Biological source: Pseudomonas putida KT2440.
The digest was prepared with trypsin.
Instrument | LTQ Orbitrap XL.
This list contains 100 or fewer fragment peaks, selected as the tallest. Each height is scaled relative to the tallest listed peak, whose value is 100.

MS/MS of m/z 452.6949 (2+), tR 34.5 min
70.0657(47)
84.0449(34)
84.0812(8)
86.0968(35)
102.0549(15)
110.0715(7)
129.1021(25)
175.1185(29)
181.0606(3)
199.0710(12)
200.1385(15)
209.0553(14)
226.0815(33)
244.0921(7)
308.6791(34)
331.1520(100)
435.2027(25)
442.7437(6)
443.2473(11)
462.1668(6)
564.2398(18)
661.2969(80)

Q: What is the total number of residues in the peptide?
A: 7 residues.

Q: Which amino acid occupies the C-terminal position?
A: Arginine, written R.

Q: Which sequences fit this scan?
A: ENPEMER - 0.95

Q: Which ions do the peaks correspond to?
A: 331.1520 (y5(2+)); 661.2969 (y5); 70.0657 (Imm-P); 84.0449 (Imm-E-H2O); 226.0815 (b2-H2O); 175.1185 (y1); 435.2027 (y3); 564.2398 (y4); 102.0549 (a1); 244.0921 (b2)